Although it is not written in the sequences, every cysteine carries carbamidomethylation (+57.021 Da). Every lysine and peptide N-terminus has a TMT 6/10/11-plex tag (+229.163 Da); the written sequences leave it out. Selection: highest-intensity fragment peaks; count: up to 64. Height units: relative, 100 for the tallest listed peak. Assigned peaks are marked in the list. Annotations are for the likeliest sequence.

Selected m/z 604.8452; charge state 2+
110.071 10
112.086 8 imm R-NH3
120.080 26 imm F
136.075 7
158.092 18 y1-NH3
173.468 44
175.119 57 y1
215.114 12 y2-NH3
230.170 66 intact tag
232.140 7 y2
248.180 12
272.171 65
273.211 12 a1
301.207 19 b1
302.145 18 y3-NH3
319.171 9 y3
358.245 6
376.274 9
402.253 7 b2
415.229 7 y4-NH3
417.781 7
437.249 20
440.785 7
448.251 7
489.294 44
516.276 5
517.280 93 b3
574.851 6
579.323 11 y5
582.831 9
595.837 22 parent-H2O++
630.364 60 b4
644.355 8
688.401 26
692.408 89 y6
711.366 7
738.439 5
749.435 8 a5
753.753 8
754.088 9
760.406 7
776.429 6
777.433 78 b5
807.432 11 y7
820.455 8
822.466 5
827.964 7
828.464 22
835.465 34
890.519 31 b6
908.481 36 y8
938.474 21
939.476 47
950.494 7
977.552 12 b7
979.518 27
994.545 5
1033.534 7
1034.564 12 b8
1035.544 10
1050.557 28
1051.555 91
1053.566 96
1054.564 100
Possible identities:
1. ATDIFLSGR | 99%
Modifications: only the fixed ones
Formula: C51[13C]4H90N13[15N]O16
Precursor error: -0.4 ppm
Matched intensity: 46%
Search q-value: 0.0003
Source protein: ribonuclease Z (CTHT_0022280, G0S423)
Location: 854-862
Protein's organism: Chaetomium thermophilum
Precursor neutral mass: 1207.676 Da

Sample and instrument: This one is from Thermochaetoides thermophila. Sample conditions: strain: CGMCC 3.17990; material: mycelium; medium: CCM medium; time: 3 days growth; temperature: 30, 50 and 55 °C mixed in one TMT set; fraction: 13. Digestion protease: trypsin. Mass spectrometer: Q Exactive Plus. Fragmentation method: HCD.